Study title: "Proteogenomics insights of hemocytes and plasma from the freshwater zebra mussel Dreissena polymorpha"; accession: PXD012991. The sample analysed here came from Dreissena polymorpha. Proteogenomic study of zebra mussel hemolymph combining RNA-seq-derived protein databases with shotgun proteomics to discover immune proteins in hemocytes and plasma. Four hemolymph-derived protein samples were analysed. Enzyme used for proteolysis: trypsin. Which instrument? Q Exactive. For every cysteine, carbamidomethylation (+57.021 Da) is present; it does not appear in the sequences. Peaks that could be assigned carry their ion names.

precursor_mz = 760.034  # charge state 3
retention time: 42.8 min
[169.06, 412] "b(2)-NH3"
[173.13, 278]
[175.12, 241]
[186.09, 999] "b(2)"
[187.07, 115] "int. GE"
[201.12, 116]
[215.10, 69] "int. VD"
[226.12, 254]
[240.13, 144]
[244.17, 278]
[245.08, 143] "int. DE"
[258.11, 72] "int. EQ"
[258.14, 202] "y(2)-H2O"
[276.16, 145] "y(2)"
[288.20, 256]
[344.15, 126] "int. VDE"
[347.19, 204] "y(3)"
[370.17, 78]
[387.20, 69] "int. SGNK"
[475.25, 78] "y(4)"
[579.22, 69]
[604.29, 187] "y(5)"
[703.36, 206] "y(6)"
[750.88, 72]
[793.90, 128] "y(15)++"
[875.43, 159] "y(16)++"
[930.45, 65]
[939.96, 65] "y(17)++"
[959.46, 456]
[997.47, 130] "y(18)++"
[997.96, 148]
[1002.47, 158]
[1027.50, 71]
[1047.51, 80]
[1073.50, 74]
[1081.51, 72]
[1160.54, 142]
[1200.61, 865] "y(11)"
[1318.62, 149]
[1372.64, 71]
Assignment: GQVDEYSGNKPGETIVEQAEK
Certainty: near certain, 99%
Next best: none found
Chemical formula: C96H152N26O38
Explained intensity: 57%
Bonds covered: 11 of 20
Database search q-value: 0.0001
Source protein: UspA domain-containing protein (DPMN_121496, A0A9D4GTN8)
Organism: Dreissena polymorpha
Observed mass: 2277.080 Da
Residues whose order the peaks leave open: G1-Q2, S7-K10, P11-I15, E20-K21